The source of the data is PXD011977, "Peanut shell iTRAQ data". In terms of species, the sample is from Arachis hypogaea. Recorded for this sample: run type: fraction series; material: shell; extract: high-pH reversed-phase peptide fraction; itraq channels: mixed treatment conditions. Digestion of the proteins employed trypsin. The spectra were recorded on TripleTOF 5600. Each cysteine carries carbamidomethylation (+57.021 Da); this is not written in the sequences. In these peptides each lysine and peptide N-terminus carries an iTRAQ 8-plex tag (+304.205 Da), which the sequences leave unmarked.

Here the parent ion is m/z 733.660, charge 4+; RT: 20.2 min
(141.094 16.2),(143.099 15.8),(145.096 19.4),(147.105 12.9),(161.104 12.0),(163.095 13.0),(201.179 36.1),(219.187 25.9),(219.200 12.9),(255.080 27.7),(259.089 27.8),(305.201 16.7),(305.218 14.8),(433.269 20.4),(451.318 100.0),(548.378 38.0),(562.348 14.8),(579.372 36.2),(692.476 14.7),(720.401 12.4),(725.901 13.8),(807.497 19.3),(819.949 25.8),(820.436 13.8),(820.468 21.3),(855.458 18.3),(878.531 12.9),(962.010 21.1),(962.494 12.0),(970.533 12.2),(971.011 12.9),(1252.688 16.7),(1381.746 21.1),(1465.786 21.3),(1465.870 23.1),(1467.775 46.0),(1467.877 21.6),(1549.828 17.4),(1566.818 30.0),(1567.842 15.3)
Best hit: QKEEEESVAASSGLADLQK - 0.99
Modified residues: only the fixed ones | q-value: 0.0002 | Organism: Arachis hypogaea | Precursor neutral mass: 2930.611 Da | Residues whose order the peaks leave open: K2-E5, S7-V8, S11-G13, D16-L17
Ion assignments:
b(1) 433.27
y(1) 451.32
y(2)-NH3 562.35
y(2) 579.37
y(4) 807.50
b(9)^2 819.95
int KEEE 820.44
b(10)^2 855.46
y(5) 878.53
b(13)-H2O^2 962.01
b(13)-NH3^2 962.49
b(13)^2 971.01
b(5) 1252.69
b(6) 1381.75
b(8)-H2O 1549.83
b(8) 1567.84